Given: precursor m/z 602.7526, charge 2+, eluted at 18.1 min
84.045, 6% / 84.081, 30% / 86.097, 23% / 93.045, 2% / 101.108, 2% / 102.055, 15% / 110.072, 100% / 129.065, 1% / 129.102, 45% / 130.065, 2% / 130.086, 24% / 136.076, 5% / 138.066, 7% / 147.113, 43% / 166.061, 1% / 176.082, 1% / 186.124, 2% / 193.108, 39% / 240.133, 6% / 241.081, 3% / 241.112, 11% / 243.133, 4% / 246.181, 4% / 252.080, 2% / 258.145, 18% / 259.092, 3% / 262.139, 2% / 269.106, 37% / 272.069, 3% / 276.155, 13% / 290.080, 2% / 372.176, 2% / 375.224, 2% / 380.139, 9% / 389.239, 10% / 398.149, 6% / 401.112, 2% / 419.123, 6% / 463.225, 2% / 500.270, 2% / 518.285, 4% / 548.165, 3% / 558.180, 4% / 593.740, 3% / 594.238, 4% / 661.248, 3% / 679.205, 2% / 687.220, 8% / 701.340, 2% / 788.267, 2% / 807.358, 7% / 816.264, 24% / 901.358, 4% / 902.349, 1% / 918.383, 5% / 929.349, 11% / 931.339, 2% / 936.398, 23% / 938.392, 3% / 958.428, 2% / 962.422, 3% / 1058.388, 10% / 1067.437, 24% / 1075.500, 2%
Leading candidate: HMEC(+57.02)EELEK
Confidence: high, 99%
Not ruled out: none found
Mods: carbamidomethylation on C4; Formula: C48H77N13O19S2; Monoisotopic mass: 1203.4900 Da; Backbone bonds with an ion: 8 of 8; Species: Homo sapiens; Order not shown by the fragments: none
Assignments: immonium E-H2O 84.045 | immonium K-NH3 84.081 | immonium L/I 86.097 | immonium K 101.108 | immonium E 102.055 | immonium H 110.072 | y1-H2O 129.102 | y1-NH3 130.086 | y1 147.113 | int. EE-H2O 241.081 | a2 241.112 | int. EL 243.133 | y2-H2O 258.145 | int. EE 259.092 | b2 269.106 | int. EC(+57.02)-H2O 272.069 | y2 276.155 | int. EC(+57.02) 290.080 | int. EEL 372.176 | b3-H2O 380.139 | y3 389.239 | b3 398.149 | int. EC(+57.02)E-H2O 401.112 | int. EC(+57.02)E 419.123 | y4-H2O 500.270 | y4 518.285 | int. EC(+57.02)EE 548.165 | b4 558.180 | precursor-NH3++ 594.238 | b5 687.220 | a6 788.267 | y6 807.358 | b6 816.264 | a7 901.358 | y7-H2O 918.383 | b7 929.349 | y7 936.398 | b8 1058.388 | y8 1067.437

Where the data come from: The sample was taken from Homo sapiens. Conditions of this sample: material: peripheral blood mononuclear cell nuclear extract; treatment: none (nuclear proteome); extract: nuclear extract, FASP digest; method: label-free, SAX fractionation; fraction: SAX pH 6. Fragmented by HCD.